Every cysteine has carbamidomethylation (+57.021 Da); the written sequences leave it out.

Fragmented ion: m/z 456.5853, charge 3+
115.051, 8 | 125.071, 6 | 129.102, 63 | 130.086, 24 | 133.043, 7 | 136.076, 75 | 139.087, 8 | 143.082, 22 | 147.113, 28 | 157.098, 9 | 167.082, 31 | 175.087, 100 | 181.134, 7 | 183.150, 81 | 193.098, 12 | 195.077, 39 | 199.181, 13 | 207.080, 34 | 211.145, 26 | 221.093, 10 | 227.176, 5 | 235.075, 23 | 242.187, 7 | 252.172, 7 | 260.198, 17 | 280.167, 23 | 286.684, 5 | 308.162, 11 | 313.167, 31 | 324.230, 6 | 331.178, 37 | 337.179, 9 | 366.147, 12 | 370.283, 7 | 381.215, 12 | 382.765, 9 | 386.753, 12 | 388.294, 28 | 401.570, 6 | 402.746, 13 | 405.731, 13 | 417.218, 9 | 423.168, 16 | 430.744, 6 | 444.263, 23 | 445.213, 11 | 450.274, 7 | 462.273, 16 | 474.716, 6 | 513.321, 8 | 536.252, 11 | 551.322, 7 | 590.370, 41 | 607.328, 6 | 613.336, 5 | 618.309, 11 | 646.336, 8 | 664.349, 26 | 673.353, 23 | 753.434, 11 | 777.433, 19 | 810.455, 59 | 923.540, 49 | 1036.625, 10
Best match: M[+15.9949]SPILGYW[+15.9949]KIK 0.90
Mods: oxidation on M1 and oxidation on W8
Formula: C65H102N14O16S
Calculated mass: 1366.7319 Da
Precursor error: +1.6 ppm
Cleavages seen: 9 of 10
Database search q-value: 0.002
Order not shown by the fragments: M1-S2
Fragment annotation:
115.051, 8 <none> | 125.071, 6 <none> | 129.102, 63 <y1-H2O> | 130.086, 24 <y1-NH3> | 133.043, 7 <none> | 136.076, 75 <imm(Y)> | 139.087, 8 <none> | 143.082, 22 <none> | 147.113, 28 <y1> | 157.098, 9 <none> | 167.082, 31 <none> | 175.087, 100 <none> | 181.134, 7 <none> | 183.150, 81 <none> | 193.098, 12 <none> | 195.077, 39 <none> | 199.181, 13 <none> | 207.080, 34 <a2> | 211.145, 26 <none> | 221.093, 10 <none> | 227.176, 5 <none> | 235.075, 23 <b2> | 242.187, 7 <y2-H2O> | 252.172, 7 <none> | 260.198, 17 <y2> | 280.167, 23 <none> | 286.684, 5 <none> | 308.162, 11 <none> | 313.167, 31 <none> | 324.230, 6 <internal PIL> | 331.178, 37 <none> | 337.179, 9 <none> | 366.147, 12 <none> | 370.283, 7 <y3-H2O> | 381.215, 12 <b4-CH4SO> | 382.765, 9 <none> | 386.753, 12 <none> | 388.294, 28 <y3> | 401.570, 6 <none> | 402.746, 13 <none> | 405.731, 13 <y6(2+)> | 417.218, 9 <a4> | 423.168, 16 <internal GYW[+15.9949]> | 430.744, 6 <none> | 444.263, 23 <internal W[+15.9949]KI> | 445.213, 11 <b4> | 450.274, 7 <none> | 462.273, 16 <y7(2+)> | 474.716, 6 <none> | 513.321, 8 <none> | 536.252, 11 <internal LGYW[+15.9949]> | 551.322, 7 <b6-CH4SO> | 590.370, 41 <y4> | 607.328, 6 <internal YW[+15.9949]KI> | 613.336, 5 <none> | 618.309, 11 <none> | 646.336, 8 <none> | 664.349, 26 <none> | 673.353, 23 <none> | 753.434, 11 <y5> | 777.433, 19 <none> | 810.455, 59 <y6> | 923.540, 49 <y7> | 1036.625, 10 <y8>

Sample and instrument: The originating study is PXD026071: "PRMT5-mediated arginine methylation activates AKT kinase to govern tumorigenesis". The origin of the sample is Homo sapiens. Sample conditions: strain: HEK293T; material: cells; genotype: HA-AKT1 overexpression; time: 48 h post transfection; extract: HA immunoprecipitation, AKT1 gel band. Cleaved with trypsin. Acquisition details: instrument Orbitrap Fusion Lumos, fragmentation HCD.